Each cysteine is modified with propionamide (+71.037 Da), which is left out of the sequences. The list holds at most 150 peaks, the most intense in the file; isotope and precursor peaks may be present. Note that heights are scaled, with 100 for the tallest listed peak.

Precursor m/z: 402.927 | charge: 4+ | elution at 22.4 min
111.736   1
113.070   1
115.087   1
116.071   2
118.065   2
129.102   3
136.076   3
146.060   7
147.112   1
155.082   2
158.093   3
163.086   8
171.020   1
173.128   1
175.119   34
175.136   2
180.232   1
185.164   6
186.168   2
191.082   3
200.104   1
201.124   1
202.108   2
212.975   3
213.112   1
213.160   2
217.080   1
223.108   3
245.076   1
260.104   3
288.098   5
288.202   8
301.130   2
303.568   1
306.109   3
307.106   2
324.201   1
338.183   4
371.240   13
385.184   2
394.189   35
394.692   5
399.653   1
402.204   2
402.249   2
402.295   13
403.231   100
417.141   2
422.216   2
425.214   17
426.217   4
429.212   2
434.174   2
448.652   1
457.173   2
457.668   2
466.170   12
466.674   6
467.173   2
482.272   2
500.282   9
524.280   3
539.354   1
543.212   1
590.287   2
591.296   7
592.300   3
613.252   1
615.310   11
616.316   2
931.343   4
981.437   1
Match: YHGHSM[+15.9949]SDPGVSYR (0.90)
Modifications: oxidation on M6 | Formula: C68H97N21O23S | Intensity explained: 24% | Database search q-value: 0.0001 | Measured neutral mass: 1607.679 Da | Stretches of unproven order: Y1-H2, G3-D8, P9-G10
Marked peaks: 136.076 -> immonium Y, 158.093 -> y1-NH3, 175.119 -> y1, 213.112 -> y3++, 301.130 -> b2, 338.183 -> y2, 399.653 -> b7-H2O++, 425.214 -> y3, 426.217 -> y3 M+1, 457.173 -> b8-H2O++, 466.170 -> b8++, 466.674 -> b8++ M+1, 467.173 -> b8++ M+2, 524.280 -> y4, 543.212 -> b10++, 931.343 -> b8

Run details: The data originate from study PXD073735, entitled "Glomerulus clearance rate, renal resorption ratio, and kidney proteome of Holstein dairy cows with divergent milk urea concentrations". Taxonomy: Bos taurus. Recorded for this sample: strain: German Holstein; material: kidney cortex and medulla; medium: total mixed ration, 15% crude protein. Digest: trypsin. The mass spectrometer used for acquisition was Q Exactive HF.